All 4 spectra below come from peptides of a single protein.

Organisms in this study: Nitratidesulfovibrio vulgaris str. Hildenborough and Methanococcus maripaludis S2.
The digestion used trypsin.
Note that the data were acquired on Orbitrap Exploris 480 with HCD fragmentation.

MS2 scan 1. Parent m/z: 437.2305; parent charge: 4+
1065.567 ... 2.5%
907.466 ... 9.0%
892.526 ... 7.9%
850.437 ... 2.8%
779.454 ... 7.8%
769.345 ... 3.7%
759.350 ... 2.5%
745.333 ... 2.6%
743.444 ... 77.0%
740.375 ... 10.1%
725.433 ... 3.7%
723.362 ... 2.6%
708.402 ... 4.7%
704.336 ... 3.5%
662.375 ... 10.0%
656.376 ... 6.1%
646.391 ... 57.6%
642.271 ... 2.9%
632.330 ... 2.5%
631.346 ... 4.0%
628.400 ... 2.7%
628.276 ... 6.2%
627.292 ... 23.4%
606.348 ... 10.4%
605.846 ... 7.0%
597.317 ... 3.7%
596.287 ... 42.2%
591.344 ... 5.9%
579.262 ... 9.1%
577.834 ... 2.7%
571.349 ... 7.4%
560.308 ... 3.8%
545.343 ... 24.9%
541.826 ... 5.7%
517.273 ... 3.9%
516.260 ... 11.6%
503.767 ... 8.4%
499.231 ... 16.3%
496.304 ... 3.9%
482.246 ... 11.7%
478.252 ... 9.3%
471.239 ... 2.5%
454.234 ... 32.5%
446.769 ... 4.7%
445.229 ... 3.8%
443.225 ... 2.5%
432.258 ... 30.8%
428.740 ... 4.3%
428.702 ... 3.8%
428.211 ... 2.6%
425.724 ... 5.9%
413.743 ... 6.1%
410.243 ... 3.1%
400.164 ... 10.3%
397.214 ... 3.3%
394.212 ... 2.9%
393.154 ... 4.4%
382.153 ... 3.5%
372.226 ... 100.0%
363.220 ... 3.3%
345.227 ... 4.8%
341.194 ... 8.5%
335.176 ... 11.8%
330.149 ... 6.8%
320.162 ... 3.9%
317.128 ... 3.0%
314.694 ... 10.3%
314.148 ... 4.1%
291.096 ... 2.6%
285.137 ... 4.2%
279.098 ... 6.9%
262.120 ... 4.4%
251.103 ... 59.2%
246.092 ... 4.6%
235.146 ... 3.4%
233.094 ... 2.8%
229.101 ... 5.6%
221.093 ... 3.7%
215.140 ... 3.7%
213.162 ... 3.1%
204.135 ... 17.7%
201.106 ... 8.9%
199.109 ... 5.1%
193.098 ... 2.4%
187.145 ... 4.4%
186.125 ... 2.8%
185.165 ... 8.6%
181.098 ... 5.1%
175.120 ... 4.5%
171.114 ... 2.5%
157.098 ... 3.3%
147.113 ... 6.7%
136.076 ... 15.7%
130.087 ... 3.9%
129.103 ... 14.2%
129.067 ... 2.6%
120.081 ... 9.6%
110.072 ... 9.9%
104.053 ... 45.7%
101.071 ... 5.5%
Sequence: HFDVQLVGGMALHHGK (99%)
Fragment assignments: 147.113 [y1], 204.135 [y2], 341.194 [y3], 478.252 [y4], 591.344 [y5], 662.375 [y6], 397.214 [y7++], 850.437 [y8], 425.724 [y8++], 907.466 [y9], 454.234 [y9++], 503.767 [y10++], 560.308 [y11++], 285.137 [b2], 400.164 [b3], 499.231 [b4], 627.292 [b5], 314.148 [b5++], 740.375 [b6], 129.103 [y1-H2O], 130.087 [y1-NH3], 186.125 [y2-H2O], 382.153 [b3-H2O], 471.239 [a4], 246.092 [GGM internal], 317.128 [GGMA internal], 101.071 [Imm-Q], 104.053 [Imm-M], 110.072 [Imm-H], 120.081 [Imm-F]
Probable co-eluting peptide: MPTISGLR (2+), giving 175.120 [y1], 229.101 [b2], 330.149 [b3], 345.227 [y3], 432.258 [y4], 545.343 [y5], 646.391 [y6], 743.444 [y7]

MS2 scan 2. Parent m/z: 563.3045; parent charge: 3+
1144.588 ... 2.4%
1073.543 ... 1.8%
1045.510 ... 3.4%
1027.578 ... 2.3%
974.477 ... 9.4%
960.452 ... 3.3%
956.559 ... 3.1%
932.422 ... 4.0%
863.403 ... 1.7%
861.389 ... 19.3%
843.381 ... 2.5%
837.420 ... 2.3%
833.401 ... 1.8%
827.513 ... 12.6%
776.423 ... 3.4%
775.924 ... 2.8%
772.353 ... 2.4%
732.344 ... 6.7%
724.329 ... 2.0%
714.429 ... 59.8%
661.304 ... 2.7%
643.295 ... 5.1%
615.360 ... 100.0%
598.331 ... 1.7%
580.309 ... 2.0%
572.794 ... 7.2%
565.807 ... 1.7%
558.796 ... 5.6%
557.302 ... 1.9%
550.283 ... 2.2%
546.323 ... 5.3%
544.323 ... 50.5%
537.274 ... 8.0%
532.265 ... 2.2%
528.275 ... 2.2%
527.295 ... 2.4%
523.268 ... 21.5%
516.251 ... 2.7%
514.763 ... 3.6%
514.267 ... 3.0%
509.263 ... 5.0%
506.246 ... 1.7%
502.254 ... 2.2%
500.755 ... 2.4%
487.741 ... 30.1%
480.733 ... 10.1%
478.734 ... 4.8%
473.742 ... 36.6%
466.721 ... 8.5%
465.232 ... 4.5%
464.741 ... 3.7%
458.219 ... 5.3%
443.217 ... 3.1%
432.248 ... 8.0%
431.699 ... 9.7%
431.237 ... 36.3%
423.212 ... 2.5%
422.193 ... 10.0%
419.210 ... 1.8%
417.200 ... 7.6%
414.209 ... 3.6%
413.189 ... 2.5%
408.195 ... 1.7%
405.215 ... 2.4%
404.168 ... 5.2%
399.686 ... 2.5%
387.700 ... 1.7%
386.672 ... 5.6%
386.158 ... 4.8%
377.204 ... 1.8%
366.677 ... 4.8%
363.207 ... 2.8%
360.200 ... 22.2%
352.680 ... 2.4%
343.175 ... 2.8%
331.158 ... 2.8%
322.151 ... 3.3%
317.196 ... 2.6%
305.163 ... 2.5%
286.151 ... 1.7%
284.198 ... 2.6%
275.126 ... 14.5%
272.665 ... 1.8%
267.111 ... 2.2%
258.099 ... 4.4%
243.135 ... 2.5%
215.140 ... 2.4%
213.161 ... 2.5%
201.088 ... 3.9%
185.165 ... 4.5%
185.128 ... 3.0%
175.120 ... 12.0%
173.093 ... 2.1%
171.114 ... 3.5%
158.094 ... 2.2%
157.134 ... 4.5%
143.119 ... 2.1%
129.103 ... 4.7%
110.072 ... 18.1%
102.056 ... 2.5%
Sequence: HHEKEAEIVALAGQR (99%)
Fragment assignments: 175.120 [y1], 360.200 [y3], 431.237 [y4], 544.323 [y5], 272.665 [y5++], 615.360 [y6], 714.429 [y7], 827.513 [y8], 956.559 [y9], 775.924 [y14++], 275.126 [b2], 404.168 [b3], 532.265 [b4], 661.304 [b5], 331.158 [b5++], 732.344 [b6], 366.677 [b6++], 861.389 [b7], 974.477 [b8], 487.741 [b8++], 1073.543 [b9], 537.274 [b9++], 1144.588 [b10], 572.794 [b10++], 158.094 [y1-NH3], 286.151 [y2-NH3], 343.175 [y3-NH3], 414.209 [y4-NH3], 527.295 [y5-NH3], 598.331 [y6-NH3], 386.158 [b3-H2O], 643.295 [b5-H2O], 322.151 [b5-H2O++], 843.381 [b7-H2O], 422.193 [b7-H2O++], 478.734 [b8-H2O++], 528.275 [b9-H2O++], 557.302 [precursor-H2O+++], 143.119 [VA-CO internal], 157.134 [AL-CO internal], 171.114 [VA internal], 173.093 [EA-CO internal], 185.128 [AL internal], 185.165 [IV-CO internal], 201.088 [EA internal], 213.161 [IV internal], 215.140 [EI-CO internal], 243.135 [EI internal], 267.111 [HE internal], 284.198 [IVA internal], 443.217 [EAEI internal], 102.056 [Imm-E], 110.072 [Imm-H], 776.423 [y14++ M+1]

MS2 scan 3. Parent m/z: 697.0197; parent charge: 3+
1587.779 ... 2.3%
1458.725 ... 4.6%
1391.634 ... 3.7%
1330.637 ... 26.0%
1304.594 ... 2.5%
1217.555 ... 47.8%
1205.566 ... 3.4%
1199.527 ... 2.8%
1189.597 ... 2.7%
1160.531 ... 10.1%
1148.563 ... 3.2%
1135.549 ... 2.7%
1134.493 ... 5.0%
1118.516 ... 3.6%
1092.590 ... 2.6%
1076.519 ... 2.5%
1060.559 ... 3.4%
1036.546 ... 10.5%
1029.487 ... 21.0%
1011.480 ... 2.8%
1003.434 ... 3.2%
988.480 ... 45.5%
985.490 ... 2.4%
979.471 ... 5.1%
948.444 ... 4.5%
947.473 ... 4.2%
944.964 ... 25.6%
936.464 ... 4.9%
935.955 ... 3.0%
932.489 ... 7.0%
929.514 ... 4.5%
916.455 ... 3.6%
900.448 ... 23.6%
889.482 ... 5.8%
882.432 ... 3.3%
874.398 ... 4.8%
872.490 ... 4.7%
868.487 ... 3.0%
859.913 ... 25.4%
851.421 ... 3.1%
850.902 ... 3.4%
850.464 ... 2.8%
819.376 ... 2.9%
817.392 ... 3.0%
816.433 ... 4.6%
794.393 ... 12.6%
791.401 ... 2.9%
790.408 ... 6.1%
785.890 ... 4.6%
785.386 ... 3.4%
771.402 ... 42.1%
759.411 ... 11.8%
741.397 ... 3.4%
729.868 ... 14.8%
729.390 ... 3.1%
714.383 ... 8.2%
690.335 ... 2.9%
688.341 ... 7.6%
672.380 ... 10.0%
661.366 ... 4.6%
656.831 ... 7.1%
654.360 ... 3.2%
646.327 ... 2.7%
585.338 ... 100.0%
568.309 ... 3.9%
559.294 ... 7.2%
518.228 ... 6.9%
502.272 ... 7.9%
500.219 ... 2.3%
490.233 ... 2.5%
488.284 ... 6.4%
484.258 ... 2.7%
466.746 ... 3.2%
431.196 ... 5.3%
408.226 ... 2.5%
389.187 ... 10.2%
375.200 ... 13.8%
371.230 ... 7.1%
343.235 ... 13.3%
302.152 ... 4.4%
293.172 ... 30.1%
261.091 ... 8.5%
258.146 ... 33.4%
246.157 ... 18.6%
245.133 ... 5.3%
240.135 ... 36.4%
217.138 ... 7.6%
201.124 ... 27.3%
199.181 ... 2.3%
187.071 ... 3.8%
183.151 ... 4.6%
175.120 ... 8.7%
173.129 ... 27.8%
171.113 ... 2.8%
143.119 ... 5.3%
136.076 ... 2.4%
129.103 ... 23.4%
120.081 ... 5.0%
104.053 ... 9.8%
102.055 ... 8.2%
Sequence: ISGLMEKLGMEEGEPIEAR (99%)
Fragment assignments: 175.120 [y1], 246.157 [y2], 375.200 [y3], 488.284 [y4], 585.338 [y5], 293.172 [y5++], 714.383 [y6], 771.402 [y7], 900.448 [y8], 1029.487 [y9], 1160.531 [y10], 1217.555 [y11], 1330.637 [y12], 1458.725 [y13], 729.868 [y13++], 1587.779 [y14], 794.393 [y14++], 859.913 [y15++], 916.455 [y16++], 944.964 [y17++], 988.480 [y18++], 201.124 [b2], 258.146 [b3], 371.230 [b4], 502.272 [b5], 759.411 [b7], 872.490 [b8], 929.514 [b9], 1060.559 [b10], 1189.597 [b11], 688.341 [b13++], 568.309 [y5-NH3], 882.432 [y8-H2O], 1011.480 [y9-H2O], 785.386 [y14-H2O++], 850.902 [y15-H2O++], 935.955 [y17-H2O++], 979.471 [y18-H2O++], 240.135 [b3-H2O], 484.258 [b5-H2O], 741.397 [b7-H2O], 173.129 [a2], 343.235 [a4], 143.119 [GL-CO internal], 171.113 [GL internal], 187.071 [EG internal], 217.138 [LM-CO internal], 245.133 [LM internal], 261.091 [ME internal], 302.152 [GLM internal], 389.187 [MEK internal], 431.196 [GLME internal], 102.055 [Imm-E], 104.053 [Imm-M], 785.890 [y14-H2O++ M+1], 936.464 [y17-H2O++ M+1]

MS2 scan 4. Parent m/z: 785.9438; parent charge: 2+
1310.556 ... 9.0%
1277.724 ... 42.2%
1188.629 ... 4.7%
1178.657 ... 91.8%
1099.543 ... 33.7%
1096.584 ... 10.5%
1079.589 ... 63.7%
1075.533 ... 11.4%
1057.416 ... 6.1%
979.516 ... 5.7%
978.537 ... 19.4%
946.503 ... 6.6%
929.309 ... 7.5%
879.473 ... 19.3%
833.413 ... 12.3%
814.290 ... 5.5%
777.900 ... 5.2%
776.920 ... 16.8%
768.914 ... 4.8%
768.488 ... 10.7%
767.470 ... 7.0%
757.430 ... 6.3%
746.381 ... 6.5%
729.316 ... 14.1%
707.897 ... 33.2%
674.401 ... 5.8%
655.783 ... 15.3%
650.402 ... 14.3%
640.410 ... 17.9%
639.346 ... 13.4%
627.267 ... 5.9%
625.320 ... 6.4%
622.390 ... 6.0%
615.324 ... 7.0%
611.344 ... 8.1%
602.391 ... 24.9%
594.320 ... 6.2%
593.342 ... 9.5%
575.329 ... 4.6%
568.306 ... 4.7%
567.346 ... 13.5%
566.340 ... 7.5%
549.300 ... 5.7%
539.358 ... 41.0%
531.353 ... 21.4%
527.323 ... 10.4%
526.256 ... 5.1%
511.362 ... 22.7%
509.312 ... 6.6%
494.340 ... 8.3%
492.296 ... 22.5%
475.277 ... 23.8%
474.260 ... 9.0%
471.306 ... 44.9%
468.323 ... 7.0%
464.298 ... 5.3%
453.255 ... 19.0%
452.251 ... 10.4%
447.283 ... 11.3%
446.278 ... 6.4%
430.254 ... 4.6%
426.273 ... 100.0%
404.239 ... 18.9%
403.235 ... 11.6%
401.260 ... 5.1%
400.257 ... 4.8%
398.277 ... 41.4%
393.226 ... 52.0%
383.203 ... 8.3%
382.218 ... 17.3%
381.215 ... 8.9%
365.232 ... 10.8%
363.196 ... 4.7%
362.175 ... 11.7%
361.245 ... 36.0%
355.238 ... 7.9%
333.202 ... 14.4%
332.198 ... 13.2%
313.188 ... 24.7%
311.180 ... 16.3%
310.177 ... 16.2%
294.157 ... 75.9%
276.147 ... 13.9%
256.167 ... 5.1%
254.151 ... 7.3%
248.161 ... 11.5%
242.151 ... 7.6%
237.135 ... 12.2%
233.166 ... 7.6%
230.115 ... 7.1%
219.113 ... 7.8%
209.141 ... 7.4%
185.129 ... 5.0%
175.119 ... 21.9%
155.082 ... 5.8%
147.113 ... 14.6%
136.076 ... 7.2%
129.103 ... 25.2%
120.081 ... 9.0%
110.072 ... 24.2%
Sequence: GVHVVTVNDYLAKR (99%)
Fragment assignments: 175.119 [y1], 650.402 [y5], 879.473 [y7], 978.537 [y8], 1079.589 [y9], 1178.657 [y10], 1277.724 [y11], 707.897 [y12++], 757.430 [y13++], 294.157 [b3], 393.226 [b4], 492.296 [b5], 593.342 [b6], 276.147 [b3-H2O], 575.329 [b6-H2O], 674.401 [b7-H2O], 129.103 [a2], 365.232 [a4], 464.298 [a5], 110.072 [Imm-H], 136.076 [Imm-Y]

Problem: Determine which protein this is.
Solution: Protein translocase subunit SecA (secA, Q72DV4, Nitratidesulfovibrio vulgaris).

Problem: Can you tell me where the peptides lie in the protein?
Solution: HFDVQLVGGMALHHGK (83-98), GVHVVTVNDYLAKR (125-138), HHEKEAEIVALAGQR (465-479), ISGLMEKLGMEEGEPIEAR (556-574).

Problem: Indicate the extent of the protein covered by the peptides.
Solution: Out of 833 residues, 64; that is 8%.